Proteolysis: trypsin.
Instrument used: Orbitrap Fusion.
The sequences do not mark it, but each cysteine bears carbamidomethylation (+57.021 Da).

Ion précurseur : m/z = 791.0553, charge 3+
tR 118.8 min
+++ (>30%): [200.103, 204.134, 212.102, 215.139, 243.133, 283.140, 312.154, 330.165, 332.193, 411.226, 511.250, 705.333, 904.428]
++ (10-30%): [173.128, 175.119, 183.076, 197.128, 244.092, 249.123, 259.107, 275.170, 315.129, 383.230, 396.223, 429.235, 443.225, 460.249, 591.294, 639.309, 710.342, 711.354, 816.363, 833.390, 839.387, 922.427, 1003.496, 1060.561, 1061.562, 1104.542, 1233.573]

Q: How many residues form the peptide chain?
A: Residue count: 23.

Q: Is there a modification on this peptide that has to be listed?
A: Nope.

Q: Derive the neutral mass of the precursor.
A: 2370.144 Da; that is (m/z − 1.00728) times 3.

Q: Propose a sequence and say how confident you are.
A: LESVPNAIDQAETVAQNMQGAGK - confident, 99%

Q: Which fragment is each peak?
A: {"197.128": "int VP", "200.103": "int QA", "204.134": "y2+", "212.102": "int PN", "215.139": "a2+", "243.133": "b2+", "244.092": "int DQ", "275.170": "y3+", "283.140": "int PNA", "312.154": "b3-H2O+", "315.129": "int DQA", "330.165": "b3+", "332.193": "y4+", "396.223": "int PNAI", "411.226": "b4-H2O+", "429.235": "b4+", "443.225": "y5-NH3+", "460.249": "y5+", "511.250": "int PNAID", "591.294": "y6+", "639.309": "int PNAIDQ", "705.333": "y7+", "710.342": "y21+++", "816.363": "y8-NH3+", "833.390": "y8+", "904.428": "y9+", "1003.496": "y10+", "1104.542": "y11+"}